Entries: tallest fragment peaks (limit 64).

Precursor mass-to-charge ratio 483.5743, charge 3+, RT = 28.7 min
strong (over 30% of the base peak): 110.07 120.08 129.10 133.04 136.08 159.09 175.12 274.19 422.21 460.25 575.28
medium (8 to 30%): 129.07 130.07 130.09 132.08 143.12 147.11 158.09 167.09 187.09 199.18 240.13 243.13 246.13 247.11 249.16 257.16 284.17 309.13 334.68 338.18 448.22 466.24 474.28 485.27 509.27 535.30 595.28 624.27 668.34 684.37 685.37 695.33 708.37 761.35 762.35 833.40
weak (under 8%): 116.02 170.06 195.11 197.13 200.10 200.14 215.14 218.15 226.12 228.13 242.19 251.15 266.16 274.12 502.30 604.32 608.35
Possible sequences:
- [Carbamidomethyl]-HNIIC[Carbamidomethyl]LQNDHK - possible
- H[Carbamidomethyl]NIIC[Carbamidomethyl]LQNDHK - unlikely
Measured neutral mass: 1447.701 Da
Matched peaks for the leading candidate: 110.07 (imm(H)), 129.10 (y1-H2O), 130.09 (y1-NH3), 133.04 (imm(C(cam))), 147.11 (y1), 167.09 (a1), 200.10 (y3++), 266.16 (y2-H2O), 284.17 (y2), 309.13 (b2), 422.21 (b3), 535.30 (b4), 624.27 (y5-NH3), 695.33 (b5)

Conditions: Sample: Homo sapiens. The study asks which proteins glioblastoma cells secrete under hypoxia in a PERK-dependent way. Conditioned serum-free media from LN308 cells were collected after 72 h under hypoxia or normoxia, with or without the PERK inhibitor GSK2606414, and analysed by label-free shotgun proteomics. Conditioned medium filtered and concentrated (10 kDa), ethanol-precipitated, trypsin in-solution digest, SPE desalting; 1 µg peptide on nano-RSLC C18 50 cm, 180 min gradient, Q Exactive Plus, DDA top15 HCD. Recorded for this sample: strain: LN308 glioblastoma cell line; material: conditioned medium (secretome); medium: serum-free DMEM; extract: ethanol-precipitated proteins, tryptic digest. The peptides come from proteins digested with trypsin. Fragmentation | HCD.